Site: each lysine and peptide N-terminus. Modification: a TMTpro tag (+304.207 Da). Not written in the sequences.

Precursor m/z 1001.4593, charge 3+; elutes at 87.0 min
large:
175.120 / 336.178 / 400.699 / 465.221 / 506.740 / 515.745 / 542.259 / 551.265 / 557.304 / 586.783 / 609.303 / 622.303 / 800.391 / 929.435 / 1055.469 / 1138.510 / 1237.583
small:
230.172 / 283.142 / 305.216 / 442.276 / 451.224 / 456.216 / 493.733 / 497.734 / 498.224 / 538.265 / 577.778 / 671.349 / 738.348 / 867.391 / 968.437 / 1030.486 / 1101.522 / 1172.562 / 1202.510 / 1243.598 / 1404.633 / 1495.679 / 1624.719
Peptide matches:
1) HDNEETAAAAEGSNVM(ox)STEEATFDR (probable, 90%)
Modified residues: oxidation on M16
Backbone bonds with an ion: 17 of 24
Organism: Mus musculus
Residues whose order the peaks leave open: A10-V15, T22-D24
Assignments: 175.120 = y1, 305.216 = intact tag, 336.178 = b3++, 400.699 = b4++, 442.276 = b1, 456.216 = b5-H2O++, 465.221 = b5++, 506.740 = b6-H2O++, 515.745 = b6++, 538.265 = y4, 542.259 = b7-H2O++, 551.265 = b7++, 557.304 = b2, 577.778 = b8-H2O++, 586.783 = b8++, 609.303 = y5, 622.303 = b9++, 671.349 = b3, 738.348 = y6, 800.391 = b4, 867.391 = y7, 929.435 = b5, 968.437 = y8, 1030.486 = b6, 1055.469 = y9, 1101.522 = b7, 1138.510 = y10-CH4SO, 1172.562 = b8, 1202.510 = y10, 1237.583 = y11-CH4SO, 1243.598 = b9, 1495.679 = y14-CH4SO, 1624.719 = y15-CH4SO

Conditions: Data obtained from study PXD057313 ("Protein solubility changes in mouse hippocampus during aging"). The specimen is from Mus musculus. Sample conditions: run type: fraction series; material: hippocampus; fraction: 9. Peptides were produced with trypsin as the protease. The measurements used Orbitrap Exploris 480 as the mass spectrometer and HCD for fragmentation.